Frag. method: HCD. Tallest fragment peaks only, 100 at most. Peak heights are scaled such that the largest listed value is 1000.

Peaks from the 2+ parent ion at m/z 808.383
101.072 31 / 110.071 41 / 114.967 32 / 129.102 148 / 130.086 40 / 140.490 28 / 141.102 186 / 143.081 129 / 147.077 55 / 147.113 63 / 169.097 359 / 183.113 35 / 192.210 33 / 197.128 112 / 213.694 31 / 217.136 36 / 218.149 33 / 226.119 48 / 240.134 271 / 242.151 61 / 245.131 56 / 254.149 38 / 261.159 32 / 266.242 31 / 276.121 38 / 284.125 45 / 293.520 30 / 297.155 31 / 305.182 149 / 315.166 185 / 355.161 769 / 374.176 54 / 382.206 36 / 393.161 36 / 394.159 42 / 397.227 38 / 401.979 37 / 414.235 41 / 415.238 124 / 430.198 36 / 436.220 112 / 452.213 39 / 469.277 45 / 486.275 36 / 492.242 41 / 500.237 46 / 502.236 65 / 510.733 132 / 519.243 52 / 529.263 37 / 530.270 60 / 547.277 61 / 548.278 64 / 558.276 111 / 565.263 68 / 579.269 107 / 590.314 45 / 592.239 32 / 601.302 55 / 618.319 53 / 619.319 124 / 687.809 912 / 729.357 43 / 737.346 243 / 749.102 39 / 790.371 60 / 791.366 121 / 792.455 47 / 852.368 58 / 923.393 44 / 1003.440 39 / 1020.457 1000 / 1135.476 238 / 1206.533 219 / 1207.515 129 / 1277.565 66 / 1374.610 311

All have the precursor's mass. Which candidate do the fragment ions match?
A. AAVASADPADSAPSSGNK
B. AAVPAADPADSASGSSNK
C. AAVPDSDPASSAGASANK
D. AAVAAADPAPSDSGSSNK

Answer: B (AAVPAADPADSASGSSNK). How many b and y ions match? 8 for A, 16 for B, 10 for C and 9 for D.

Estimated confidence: firm
Ion assignments:
129.102  y1-H2O
130.086  y1-NH3
141.102  internal PA-CO
143.081  b2
147.113  y1
169.097  internal PA
197.128  internal VP
240.134  internal PAA
242.151  b3
261.159  y2
284.125  internal ADP
355.161  internal PAAD
452.213  internal PAADP
492.242  y5
510.733  y11(2+)
579.269  y6
687.809  y15(2+)
737.346  y8
852.368  y9
923.393  y10
1003.440  y11-NH3
1020.457  y11
1135.476  y12
1206.533  y13
1277.565  y14
1374.610  y15